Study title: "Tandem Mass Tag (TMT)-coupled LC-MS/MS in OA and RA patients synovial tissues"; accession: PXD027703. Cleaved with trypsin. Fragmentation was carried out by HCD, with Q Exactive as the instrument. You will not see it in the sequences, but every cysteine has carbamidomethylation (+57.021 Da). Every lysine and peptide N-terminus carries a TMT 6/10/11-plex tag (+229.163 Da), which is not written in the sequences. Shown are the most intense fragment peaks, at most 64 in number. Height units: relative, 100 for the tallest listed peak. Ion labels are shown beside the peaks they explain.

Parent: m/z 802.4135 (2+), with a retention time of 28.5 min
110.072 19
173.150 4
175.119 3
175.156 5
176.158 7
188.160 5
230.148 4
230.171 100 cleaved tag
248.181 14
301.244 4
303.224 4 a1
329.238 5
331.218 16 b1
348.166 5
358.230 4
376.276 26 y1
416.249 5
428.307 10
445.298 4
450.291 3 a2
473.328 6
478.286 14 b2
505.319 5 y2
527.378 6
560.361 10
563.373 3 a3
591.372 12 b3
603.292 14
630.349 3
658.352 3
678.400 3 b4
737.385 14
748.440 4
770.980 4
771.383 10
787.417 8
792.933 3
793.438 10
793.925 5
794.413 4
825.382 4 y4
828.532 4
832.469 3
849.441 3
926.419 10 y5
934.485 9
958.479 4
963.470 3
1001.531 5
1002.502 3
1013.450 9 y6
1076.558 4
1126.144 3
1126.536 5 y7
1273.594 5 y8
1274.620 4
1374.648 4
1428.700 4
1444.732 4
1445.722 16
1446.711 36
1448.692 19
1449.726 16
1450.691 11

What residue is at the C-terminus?
K, that is, lysine.

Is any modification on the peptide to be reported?
No.

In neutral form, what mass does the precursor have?
Multiplying (m/z − 1.00728) by 2 gives a neutral mass of 1602.812 Da.

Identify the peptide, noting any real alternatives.
TFLSTCCEK (prob. 0.99)

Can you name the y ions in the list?
y1, y2, y4, y5, y6, y7 and y8.

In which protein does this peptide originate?
Proto-oncogene vav (VAV1, P15498), residues 77 to 85.